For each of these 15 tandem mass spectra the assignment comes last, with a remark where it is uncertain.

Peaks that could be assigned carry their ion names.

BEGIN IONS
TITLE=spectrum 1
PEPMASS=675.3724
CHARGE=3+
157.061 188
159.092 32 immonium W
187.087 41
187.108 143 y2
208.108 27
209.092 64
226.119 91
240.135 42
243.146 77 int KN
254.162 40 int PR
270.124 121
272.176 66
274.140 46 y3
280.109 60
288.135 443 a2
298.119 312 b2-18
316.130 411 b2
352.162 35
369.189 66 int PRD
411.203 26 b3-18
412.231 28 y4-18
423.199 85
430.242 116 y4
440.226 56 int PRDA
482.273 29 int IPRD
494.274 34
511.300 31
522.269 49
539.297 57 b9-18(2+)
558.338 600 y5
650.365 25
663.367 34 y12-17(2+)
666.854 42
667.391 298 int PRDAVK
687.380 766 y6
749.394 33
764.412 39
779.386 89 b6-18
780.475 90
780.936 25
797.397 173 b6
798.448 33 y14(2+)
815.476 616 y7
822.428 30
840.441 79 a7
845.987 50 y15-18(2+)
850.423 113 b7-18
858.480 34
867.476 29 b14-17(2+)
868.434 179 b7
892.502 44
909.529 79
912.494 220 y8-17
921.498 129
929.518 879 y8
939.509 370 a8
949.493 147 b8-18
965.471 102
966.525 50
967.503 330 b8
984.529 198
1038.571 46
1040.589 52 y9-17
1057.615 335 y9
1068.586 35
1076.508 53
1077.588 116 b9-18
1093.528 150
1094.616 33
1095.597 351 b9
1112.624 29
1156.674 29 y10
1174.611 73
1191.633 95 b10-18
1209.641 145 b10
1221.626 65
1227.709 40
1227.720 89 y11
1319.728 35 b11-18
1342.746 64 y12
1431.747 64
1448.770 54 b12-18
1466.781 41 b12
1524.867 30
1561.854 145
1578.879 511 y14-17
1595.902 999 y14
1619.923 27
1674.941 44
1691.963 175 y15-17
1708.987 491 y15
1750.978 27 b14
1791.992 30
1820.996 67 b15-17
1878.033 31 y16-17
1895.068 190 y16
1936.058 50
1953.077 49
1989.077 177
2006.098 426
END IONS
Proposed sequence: EWIPRDAVKNKEKRSPA
Conf.: confident
Other possibilities: none close

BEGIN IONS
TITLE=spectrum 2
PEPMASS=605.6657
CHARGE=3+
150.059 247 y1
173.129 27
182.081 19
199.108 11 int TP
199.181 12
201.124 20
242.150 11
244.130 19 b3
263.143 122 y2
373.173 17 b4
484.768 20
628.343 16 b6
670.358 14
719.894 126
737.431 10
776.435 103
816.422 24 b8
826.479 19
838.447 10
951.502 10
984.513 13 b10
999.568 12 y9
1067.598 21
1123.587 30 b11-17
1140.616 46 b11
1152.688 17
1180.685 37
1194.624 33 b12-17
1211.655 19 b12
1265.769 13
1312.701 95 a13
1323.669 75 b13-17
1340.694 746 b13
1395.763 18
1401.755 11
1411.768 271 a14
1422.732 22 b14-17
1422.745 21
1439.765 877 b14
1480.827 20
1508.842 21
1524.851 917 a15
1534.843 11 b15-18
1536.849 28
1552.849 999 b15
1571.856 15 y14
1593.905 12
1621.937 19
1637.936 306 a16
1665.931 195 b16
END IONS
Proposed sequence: SGVEVRSTPARAEVIIM
Conf.: confident
Other possibilities: none close

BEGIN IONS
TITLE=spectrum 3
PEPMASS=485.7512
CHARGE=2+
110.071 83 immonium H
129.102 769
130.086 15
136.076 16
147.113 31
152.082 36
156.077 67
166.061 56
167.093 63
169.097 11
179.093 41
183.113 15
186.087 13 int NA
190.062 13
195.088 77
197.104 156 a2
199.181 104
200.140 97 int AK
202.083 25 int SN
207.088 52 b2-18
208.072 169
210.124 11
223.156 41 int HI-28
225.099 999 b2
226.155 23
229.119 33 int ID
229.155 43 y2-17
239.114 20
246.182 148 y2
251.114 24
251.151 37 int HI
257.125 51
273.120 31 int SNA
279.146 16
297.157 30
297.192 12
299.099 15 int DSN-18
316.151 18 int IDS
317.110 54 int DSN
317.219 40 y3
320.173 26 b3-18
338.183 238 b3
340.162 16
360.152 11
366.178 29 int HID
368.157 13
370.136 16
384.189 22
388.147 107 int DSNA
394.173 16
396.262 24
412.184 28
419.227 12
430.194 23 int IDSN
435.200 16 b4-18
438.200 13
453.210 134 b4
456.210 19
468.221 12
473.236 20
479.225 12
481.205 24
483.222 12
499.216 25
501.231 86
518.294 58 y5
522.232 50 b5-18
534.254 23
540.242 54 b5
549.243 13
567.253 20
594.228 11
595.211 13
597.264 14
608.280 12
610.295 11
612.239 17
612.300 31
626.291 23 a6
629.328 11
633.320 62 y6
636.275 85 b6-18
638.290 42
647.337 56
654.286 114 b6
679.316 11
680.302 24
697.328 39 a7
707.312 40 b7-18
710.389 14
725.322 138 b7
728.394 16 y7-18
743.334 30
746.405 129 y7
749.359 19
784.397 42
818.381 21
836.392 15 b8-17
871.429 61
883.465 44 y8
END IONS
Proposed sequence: SHIDSNAKV
Conf.: confident
Other possibilities: none close

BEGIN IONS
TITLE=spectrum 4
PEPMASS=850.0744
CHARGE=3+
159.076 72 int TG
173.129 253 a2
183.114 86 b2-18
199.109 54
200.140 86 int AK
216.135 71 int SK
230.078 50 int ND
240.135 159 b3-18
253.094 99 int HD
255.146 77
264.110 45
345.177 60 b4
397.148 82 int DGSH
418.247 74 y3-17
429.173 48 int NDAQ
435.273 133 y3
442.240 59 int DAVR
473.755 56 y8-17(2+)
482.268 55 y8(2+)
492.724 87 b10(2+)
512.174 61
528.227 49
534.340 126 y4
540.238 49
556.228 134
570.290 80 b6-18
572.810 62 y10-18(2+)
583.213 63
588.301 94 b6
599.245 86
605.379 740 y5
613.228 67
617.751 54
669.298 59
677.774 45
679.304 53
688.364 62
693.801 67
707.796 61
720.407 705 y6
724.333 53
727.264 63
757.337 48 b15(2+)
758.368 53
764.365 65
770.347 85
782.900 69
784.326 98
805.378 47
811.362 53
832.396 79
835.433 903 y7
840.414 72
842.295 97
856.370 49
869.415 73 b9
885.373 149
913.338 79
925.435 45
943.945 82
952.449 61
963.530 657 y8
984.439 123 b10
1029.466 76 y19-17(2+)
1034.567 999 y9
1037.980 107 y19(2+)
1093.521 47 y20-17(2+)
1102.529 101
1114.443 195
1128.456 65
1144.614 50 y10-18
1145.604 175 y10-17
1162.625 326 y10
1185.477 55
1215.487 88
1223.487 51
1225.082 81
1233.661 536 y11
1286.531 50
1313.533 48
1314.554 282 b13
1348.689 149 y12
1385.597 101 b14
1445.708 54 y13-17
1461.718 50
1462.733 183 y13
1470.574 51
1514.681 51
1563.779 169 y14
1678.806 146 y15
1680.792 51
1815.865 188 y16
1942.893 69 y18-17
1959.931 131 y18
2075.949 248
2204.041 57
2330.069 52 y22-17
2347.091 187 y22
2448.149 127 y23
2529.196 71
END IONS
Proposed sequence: VTGSKDGSHDTNDAQAKDDAVRLF at M+1
Conf.: confident
Other possibilities: none close

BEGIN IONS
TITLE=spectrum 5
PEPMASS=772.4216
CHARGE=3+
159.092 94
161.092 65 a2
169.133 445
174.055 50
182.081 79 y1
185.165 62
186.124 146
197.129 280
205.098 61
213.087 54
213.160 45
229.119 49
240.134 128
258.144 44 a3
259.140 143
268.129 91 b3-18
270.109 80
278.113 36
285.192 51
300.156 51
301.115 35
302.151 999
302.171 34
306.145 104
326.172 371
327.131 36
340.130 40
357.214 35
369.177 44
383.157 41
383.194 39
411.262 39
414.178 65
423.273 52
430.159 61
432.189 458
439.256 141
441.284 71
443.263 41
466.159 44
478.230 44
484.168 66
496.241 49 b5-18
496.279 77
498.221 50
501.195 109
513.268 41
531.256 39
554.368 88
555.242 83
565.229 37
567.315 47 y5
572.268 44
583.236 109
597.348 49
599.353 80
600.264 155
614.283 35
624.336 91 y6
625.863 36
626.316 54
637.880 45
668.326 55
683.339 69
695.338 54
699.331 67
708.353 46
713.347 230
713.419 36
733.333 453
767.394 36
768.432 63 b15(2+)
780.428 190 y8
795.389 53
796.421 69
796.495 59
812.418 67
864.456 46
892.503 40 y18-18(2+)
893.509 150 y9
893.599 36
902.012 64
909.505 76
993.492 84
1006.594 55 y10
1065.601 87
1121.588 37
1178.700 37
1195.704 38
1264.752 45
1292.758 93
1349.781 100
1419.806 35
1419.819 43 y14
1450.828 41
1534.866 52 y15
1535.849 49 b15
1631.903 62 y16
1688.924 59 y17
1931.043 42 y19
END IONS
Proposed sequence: STPVELGPN[+0.9840]GVEKILGVGKVSAY
Conf.: fairly confident
Other possibilities: none close

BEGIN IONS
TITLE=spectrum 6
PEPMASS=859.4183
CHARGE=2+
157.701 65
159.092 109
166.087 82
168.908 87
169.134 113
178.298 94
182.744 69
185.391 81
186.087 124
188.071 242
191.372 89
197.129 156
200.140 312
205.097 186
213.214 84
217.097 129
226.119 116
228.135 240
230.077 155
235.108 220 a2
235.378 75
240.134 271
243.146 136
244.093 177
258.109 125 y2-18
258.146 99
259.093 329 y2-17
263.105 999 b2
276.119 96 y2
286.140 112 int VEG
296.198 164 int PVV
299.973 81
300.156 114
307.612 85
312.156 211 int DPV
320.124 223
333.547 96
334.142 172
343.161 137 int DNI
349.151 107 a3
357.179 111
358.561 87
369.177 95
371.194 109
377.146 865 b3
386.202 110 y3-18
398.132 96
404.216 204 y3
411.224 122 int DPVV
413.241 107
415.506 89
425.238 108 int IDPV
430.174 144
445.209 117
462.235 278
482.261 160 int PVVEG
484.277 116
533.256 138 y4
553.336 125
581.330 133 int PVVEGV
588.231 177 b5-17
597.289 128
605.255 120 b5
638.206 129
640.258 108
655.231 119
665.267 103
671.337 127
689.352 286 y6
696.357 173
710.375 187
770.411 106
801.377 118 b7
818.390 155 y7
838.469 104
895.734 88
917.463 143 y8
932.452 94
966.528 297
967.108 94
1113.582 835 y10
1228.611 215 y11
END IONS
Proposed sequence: FDNIDPVVEGVEKQE
Conf.: confident
Other possibilities: none close

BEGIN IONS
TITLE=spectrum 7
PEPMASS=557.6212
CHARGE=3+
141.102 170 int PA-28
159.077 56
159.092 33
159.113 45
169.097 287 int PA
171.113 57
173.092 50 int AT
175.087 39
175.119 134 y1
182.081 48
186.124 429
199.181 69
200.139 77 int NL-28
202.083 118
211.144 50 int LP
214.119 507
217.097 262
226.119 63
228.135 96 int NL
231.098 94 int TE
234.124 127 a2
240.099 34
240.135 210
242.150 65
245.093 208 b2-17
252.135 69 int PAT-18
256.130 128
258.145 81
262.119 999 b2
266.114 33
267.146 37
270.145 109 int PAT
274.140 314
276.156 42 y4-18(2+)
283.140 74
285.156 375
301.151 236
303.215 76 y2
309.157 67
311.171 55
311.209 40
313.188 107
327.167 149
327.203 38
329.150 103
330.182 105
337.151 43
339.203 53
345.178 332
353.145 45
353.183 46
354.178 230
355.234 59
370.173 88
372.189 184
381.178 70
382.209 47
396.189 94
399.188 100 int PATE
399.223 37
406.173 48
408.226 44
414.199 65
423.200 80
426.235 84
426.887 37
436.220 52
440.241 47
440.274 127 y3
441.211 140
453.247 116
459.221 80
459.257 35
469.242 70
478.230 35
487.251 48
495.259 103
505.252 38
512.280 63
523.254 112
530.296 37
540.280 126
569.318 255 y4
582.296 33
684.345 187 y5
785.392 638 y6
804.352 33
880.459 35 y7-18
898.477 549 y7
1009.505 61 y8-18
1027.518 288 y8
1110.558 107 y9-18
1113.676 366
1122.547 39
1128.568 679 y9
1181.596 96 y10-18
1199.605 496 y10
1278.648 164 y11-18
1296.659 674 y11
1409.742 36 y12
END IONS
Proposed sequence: FNLPATELTDEHKR
Conf.: confident
Other possibilities: none close

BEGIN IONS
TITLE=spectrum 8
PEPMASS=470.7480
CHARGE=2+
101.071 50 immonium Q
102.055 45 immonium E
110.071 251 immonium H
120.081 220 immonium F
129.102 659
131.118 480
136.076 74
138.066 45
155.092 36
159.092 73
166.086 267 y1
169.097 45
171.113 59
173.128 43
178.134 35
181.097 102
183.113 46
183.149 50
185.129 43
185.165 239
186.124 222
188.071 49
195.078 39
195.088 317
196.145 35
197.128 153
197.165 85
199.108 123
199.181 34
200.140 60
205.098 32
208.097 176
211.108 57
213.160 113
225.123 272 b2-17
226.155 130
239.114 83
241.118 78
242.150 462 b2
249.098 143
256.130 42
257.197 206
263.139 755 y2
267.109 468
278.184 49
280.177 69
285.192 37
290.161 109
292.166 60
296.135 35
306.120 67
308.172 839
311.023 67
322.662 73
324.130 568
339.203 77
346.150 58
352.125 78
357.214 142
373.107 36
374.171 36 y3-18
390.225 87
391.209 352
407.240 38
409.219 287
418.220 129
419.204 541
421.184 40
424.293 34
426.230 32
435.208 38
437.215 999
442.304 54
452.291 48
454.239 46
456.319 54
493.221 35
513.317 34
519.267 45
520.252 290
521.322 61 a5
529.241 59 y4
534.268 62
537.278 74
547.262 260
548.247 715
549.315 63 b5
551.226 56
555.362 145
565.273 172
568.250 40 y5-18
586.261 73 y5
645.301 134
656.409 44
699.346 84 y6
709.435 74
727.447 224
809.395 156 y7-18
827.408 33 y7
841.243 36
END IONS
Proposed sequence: IQLGHEPF
Conf.: confident
Other possibilities: none close

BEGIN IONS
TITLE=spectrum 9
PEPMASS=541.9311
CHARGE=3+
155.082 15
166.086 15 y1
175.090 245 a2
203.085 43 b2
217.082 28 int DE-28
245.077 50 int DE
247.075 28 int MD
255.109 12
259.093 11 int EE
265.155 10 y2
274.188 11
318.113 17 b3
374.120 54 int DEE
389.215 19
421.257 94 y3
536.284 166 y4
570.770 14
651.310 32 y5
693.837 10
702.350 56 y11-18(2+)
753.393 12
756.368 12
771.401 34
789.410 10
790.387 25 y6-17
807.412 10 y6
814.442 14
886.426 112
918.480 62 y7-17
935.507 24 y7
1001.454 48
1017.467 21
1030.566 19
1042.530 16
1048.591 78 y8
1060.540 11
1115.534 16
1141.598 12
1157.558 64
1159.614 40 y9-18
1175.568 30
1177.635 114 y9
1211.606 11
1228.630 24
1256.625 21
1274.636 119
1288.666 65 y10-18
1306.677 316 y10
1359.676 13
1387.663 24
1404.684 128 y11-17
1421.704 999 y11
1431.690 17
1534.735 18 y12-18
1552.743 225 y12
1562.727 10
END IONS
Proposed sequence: AMDEEIKRDDRVF
Conf.: confident
Other possibilities: none close

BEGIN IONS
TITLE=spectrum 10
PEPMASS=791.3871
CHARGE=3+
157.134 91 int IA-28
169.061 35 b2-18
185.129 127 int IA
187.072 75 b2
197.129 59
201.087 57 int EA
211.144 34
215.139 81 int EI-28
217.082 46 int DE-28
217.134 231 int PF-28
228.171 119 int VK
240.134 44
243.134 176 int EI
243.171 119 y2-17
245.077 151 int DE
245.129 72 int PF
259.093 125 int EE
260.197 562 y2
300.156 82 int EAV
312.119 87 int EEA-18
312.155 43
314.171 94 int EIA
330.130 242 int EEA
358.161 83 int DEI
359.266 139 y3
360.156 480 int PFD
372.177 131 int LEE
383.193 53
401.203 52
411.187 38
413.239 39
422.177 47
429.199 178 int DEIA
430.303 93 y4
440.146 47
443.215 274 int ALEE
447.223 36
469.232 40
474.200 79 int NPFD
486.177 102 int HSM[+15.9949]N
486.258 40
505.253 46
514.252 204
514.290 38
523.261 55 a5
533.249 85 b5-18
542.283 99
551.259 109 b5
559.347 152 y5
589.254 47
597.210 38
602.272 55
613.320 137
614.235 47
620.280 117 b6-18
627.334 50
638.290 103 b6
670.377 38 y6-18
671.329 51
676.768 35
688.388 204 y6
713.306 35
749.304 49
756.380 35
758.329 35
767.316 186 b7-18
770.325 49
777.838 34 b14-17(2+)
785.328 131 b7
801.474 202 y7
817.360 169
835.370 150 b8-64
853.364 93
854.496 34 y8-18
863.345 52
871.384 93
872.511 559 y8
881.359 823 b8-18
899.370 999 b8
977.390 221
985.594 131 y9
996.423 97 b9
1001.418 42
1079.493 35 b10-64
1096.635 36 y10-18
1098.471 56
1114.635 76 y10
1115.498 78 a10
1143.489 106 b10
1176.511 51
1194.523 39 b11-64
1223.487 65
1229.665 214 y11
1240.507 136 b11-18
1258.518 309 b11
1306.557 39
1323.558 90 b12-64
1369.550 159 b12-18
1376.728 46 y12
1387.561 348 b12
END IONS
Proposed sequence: EGVQHSM[+15.9949]NPFDEIALEEAVKL
Conf.: confident
Other possibilities: none close

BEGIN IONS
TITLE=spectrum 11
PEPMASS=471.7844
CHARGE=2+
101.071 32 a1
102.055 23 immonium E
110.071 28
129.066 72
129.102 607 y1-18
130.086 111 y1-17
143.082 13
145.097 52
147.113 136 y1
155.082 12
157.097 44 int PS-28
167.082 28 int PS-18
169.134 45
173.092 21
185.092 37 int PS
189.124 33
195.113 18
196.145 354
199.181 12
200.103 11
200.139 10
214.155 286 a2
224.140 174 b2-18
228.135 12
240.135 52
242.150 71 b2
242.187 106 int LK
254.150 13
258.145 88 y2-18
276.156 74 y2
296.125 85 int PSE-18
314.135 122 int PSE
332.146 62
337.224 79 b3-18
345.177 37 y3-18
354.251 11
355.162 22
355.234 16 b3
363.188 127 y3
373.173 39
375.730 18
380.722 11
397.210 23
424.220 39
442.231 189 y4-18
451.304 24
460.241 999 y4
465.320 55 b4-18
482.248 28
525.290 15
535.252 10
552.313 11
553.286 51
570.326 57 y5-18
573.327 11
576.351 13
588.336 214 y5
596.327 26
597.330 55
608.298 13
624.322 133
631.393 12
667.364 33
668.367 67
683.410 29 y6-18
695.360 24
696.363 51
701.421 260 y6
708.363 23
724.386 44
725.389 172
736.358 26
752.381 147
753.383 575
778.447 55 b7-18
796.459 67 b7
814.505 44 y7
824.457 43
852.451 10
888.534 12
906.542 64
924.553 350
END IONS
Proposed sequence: QILKPSEK
Conf.: confident
Other possibilities: none close

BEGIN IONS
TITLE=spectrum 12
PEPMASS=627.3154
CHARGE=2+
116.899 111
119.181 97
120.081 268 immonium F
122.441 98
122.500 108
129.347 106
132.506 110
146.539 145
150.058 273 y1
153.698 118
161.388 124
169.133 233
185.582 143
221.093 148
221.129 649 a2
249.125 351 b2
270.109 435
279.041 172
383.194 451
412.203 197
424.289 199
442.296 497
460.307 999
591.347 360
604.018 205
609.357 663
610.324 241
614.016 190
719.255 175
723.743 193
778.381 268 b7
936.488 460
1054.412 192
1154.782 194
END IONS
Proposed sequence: TFFPGDLVQVM
Conf.: tentative
Other possibilities: none close

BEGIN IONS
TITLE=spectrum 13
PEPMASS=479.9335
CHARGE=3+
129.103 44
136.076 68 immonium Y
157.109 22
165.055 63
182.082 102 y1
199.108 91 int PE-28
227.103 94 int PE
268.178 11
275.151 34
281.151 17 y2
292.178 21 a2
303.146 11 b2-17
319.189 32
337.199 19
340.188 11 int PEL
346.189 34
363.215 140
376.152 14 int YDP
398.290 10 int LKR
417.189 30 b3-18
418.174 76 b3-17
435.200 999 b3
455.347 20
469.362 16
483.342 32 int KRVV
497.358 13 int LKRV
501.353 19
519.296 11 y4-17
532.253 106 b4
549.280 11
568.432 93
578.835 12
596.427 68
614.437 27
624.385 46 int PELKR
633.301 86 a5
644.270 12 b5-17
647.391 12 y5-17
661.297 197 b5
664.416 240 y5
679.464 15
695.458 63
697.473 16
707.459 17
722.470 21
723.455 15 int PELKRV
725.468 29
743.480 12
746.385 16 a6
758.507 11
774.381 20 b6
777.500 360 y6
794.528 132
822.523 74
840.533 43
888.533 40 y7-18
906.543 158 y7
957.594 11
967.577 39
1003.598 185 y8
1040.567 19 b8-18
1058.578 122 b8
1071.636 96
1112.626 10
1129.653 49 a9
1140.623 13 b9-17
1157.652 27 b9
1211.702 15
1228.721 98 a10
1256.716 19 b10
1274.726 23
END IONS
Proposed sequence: RYDPELKRVVY
Conf.: confident
Other possibilities: none close

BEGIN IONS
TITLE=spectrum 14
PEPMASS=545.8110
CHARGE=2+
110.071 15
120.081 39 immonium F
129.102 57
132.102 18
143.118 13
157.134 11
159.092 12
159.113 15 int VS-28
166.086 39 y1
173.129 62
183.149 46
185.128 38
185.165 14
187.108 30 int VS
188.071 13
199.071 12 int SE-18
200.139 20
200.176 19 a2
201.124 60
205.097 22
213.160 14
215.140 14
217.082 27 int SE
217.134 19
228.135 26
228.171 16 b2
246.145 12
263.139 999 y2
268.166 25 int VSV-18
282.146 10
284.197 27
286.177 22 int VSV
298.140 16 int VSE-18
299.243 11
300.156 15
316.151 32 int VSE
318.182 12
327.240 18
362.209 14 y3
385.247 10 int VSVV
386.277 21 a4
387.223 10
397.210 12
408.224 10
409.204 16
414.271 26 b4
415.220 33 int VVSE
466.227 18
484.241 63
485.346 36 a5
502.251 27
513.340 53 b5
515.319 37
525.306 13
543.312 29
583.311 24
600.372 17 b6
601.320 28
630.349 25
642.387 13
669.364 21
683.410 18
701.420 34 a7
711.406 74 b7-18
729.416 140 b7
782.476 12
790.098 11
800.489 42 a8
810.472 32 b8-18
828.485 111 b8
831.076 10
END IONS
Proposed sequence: KVSVVSEVPF
Conf.: confident
Other possibilities: none close

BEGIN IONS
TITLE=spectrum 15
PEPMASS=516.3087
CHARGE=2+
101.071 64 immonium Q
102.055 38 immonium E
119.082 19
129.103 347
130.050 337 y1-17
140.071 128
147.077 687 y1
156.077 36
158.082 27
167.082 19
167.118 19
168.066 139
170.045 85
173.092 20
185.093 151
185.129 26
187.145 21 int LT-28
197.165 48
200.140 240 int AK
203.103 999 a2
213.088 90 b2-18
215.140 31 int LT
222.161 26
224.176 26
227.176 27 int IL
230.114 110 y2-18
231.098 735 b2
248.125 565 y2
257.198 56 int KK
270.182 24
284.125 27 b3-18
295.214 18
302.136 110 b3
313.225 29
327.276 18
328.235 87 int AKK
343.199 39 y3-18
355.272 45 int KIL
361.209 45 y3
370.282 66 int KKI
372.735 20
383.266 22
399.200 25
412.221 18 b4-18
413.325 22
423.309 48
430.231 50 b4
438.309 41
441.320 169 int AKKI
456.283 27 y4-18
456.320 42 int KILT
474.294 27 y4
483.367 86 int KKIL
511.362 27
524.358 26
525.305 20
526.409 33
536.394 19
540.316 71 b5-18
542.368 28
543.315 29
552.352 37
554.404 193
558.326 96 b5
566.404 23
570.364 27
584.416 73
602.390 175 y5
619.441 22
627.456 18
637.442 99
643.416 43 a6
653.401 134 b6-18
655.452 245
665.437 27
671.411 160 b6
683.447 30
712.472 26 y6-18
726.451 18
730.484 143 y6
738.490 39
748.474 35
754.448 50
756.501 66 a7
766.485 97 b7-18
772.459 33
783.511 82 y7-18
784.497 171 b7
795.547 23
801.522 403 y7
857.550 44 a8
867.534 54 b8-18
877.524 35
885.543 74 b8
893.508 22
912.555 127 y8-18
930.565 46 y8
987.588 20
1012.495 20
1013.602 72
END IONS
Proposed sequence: TEAKKILTQ
Conf.: confident
Other possibilities: none close

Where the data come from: Organism of origin: Caenorhabditis elegans. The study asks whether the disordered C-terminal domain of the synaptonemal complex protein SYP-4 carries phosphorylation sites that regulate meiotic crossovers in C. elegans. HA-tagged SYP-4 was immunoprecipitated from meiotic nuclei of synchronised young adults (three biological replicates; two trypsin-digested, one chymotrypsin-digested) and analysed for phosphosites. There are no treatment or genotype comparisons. Proteins were subjected to digestion with chymotrypsin.